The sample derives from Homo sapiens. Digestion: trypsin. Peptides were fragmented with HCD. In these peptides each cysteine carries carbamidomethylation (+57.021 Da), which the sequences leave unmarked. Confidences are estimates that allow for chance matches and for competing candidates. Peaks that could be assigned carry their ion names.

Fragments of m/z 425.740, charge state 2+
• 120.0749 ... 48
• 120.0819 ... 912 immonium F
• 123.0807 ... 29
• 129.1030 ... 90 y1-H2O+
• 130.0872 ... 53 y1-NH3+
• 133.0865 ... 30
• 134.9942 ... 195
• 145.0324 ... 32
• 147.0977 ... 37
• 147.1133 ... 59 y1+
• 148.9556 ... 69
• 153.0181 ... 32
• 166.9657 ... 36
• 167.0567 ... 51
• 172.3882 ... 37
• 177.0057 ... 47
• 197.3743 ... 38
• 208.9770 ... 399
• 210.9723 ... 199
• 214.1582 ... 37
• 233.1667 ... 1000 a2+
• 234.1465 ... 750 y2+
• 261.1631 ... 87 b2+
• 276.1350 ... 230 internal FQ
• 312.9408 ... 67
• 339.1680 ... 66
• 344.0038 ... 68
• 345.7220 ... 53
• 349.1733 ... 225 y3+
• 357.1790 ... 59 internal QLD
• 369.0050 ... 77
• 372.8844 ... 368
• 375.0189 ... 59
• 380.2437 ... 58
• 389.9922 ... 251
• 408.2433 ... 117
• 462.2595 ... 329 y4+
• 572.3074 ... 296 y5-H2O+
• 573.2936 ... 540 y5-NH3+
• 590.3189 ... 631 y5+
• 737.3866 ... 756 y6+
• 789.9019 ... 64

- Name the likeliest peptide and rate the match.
  LFQLDSK
Certainty: 99%

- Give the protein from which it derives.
  Protocadherin alpha-9 (PCDHA9, Q9Y5H5), residues 63 to 69.

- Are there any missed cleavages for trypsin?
  Zero.